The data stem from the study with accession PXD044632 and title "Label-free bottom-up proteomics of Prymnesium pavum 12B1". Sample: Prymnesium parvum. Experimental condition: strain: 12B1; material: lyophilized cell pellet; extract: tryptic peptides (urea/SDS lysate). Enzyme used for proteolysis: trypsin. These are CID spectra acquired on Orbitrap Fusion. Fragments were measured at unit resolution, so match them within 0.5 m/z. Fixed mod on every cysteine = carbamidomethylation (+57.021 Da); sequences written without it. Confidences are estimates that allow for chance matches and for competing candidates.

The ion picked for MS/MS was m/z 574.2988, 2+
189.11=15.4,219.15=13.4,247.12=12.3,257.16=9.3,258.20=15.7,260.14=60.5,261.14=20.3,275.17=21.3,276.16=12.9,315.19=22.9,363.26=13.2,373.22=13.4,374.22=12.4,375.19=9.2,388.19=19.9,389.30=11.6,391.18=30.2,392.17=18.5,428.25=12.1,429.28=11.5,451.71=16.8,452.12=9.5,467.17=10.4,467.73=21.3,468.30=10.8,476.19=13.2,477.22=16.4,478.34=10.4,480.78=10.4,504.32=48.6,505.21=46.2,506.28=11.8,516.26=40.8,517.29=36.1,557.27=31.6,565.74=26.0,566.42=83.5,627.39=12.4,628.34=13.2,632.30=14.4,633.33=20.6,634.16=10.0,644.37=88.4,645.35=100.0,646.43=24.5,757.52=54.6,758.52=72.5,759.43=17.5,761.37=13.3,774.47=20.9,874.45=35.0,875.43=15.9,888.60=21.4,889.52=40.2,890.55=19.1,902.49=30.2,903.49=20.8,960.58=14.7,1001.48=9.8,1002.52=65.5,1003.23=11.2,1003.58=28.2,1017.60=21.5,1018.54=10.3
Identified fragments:
275.17  y2 +QK
388.19  y3 +L
516.26  y4 +Q
644.37  y5 +Q
757.52  y6 +I
888.60  y7 +M
189.11  b2 +MG
260.14  b3 +A
391.18  b4 +M
504.32  b5 +I
632.30  b6 +Q
1001.48  b9 +QLQ
257.16  y2-H2O
258.20  y2-NH3
627.39  y5-NH3
373.22  b4-H2O
363.26  a4
Interpretation: MGAMIQQLQK
Confidence in the match: confident, 99%
Modifications: none | Calculated monoisotopic mass: 1146.5889 Da | Mass error: -5.1 ppm | Intensity explained: 30% | Cleavages seen: 8 of 9 | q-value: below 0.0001 | Source protein: J domain-containing protein (AB1Y20_005805, A0AB34J317) | Protein's organism: Prymnesium parvum | Neutral mass: 1146.583 Da